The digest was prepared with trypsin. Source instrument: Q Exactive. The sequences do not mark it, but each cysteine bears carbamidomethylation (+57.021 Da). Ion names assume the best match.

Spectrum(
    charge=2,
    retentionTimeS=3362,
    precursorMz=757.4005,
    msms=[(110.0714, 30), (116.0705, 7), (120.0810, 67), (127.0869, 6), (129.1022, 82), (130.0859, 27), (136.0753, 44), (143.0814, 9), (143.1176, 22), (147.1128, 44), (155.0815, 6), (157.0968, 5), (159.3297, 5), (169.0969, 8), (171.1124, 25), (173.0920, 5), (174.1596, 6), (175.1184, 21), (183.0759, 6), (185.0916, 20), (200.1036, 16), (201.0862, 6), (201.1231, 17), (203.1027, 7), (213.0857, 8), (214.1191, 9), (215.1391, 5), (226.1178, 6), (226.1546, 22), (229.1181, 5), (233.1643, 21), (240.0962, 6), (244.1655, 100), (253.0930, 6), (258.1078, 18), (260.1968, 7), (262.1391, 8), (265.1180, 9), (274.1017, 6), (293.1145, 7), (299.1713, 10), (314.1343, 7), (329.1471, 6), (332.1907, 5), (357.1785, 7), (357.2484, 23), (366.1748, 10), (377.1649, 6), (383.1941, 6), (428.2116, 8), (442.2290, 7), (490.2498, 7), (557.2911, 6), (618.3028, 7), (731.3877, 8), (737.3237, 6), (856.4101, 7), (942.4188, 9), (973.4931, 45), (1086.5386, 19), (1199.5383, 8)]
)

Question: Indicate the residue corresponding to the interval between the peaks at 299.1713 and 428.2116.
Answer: Subtraction gives 129.0403, which matches the residue mass of glutamate (E) (129.0426).

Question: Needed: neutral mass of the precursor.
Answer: The value is 1512.786 Da, the product of (m/z − 1.00728) and 2.

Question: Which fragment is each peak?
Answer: 129.10 = y1-H2O, 973.49 = y9, 147.11 = y1, 130.09 = y1-NH3, 171.11 = b2, 143.12 = a2, 299.17 = b3, 428.21 = b4, 731.39 = y6, 262.14 = y2, 357.18 = int(QLD), 442.23 = int(AQEI), 490.25 = y4, 618.30 = y5, 329.15 = int(AQE), 377.16 = y3

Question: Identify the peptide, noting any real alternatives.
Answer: VAQEIGNALQLDDK
Estimated confidence: high, 90%

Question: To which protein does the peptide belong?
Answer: Uncharacterized protein (PANT1444_LOCUS15422, A0A7S0F484), residues 520 to 533; it is shared, with other genes numbering 3.

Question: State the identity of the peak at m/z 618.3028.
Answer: You are looking at y5 at m/z 618.3028, which corresponds to the last 5 residues (QLDDK), charge 1+.

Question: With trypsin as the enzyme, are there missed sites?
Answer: No missed cleavages.

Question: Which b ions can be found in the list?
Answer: b2, b3 and b4.